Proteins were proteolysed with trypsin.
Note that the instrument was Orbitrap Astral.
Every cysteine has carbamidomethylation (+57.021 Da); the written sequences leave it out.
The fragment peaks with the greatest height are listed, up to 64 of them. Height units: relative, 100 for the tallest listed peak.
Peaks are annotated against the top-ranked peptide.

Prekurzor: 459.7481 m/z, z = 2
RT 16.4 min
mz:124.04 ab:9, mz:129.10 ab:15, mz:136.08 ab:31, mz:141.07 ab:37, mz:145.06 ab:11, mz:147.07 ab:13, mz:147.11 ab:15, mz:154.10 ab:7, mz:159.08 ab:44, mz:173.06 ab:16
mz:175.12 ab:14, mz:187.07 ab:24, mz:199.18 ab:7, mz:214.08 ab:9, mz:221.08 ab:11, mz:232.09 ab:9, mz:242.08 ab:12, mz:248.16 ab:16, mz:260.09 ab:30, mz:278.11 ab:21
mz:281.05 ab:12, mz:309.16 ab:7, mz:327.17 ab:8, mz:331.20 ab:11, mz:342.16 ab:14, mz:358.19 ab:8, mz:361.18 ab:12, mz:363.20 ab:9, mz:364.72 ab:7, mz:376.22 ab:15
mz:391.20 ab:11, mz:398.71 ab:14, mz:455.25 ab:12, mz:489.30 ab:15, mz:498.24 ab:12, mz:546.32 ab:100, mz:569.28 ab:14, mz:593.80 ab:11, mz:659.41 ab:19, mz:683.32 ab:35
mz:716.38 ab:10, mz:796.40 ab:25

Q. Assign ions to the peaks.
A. 129.10: y1-H2O; 145.06: a2; 147.11: y1; 173.06: b2; 232.09: a3; 242.08: b3-H2O; 248.16: y2; 260.09: b3; 364.72: y8-H2O²⁺; 376.22: y4; 489.30: y5; 546.32: y6; 659.41: y7

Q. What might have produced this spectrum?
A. DGSLGLGATK - 99%
Likely co-fragmented peptide: GEGGYLINAHGER (3+), giving 175.12: y1; 187.07: b2; 361.18: y3; 498.24: y4; 569.28: y5; 683.32: y6; 796.40: y7